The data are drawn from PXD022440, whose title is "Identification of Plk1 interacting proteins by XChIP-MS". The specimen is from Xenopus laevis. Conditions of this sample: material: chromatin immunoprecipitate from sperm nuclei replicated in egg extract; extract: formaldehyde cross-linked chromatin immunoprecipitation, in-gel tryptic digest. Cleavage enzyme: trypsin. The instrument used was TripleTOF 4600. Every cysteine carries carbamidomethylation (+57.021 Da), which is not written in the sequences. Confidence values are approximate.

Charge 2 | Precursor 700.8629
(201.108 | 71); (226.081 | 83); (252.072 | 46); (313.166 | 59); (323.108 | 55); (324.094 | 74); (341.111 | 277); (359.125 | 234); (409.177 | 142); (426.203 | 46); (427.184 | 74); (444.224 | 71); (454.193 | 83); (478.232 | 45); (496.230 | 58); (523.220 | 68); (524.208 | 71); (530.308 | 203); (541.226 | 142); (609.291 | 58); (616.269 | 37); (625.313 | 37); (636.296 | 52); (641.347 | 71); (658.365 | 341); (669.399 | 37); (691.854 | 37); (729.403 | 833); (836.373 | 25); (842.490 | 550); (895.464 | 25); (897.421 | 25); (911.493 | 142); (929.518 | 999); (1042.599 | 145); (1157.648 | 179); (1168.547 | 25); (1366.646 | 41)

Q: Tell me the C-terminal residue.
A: Arginine, written R.

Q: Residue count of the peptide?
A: Its length is 12 residues.

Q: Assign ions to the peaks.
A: 530.31 -> y4; 658.37 -> y5; 729.40 -> y6; 842.49 -> y7; 929.52 -> y8; 1042.60 -> y9; 1157.65 -> y10; 359.13 -> b3; 641.35 -> y5-NH3; 226.08 -> b2-H2O; 341.11 -> b3-H2O; 454.19 -> b4-H2O; 541.23 -> b5-H2O; 691.85 -> prec-H2O(2+)

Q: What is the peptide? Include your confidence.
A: {"ENDLSLAQNQLR": "99%"}

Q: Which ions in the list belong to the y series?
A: y4, y5, y6, y7, y8, y9 and y10.

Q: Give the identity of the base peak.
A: The ion y8 accounts for m/z 929.518: the last 8 residues (SLAQNQLR), charge 1+.